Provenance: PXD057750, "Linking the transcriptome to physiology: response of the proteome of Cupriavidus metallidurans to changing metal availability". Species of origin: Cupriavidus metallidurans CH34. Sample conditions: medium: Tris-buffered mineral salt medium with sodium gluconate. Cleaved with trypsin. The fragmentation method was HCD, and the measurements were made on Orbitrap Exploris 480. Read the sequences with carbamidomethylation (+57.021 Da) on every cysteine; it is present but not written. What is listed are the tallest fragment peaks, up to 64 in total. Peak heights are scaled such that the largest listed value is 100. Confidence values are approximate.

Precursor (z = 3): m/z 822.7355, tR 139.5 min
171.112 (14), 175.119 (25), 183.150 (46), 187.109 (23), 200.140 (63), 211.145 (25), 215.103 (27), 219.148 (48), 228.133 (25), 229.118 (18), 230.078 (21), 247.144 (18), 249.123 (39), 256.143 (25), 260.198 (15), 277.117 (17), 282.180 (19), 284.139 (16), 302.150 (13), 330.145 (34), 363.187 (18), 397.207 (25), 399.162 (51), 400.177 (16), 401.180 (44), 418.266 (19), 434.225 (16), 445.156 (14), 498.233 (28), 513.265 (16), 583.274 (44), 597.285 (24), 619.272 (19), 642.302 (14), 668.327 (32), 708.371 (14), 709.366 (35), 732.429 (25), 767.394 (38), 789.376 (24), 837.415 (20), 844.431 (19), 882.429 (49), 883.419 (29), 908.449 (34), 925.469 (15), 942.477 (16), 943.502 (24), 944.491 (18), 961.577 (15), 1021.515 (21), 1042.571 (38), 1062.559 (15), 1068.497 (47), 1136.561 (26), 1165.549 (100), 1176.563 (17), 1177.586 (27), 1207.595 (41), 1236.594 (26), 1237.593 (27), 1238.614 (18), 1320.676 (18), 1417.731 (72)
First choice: EFAAAELGLNDVAPWDVAYASEK
Probability: 0.99
Lower-ranked matches: none in contention
PTMs: none
Elemental formula: C112H164N26O37
Calculated monoisotopic mass: 2465.1751 Da
Mass error: +3.9 ppm
Backbone bonds with an ion: 12 of 22
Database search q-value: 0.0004
Organism: Cupriavidus metallidurans
Measured neutral mass: 2465.185 Da
Order not fixed by the main ion series: E1-F2, A3-E6, L7-G8, L9-V12, S21-K23
Annotation: 249.12 a(2), 277.12 b(2), 330.15 b(3)-H2O, 363.19 y(3), 401.18 b(4)-H2O, 434.23 y(4), 498.23 int. PWDV, 583.27 y(10)++, 597.29 y(5), 619.27 b(6), 668.33 y(6), 767.39 y(7), 789.38 b(8), 882.43 y(8), 1068.50 y(9), 1165.55 y(10), 1236.59 y(11), 1237.59 y(11) isotope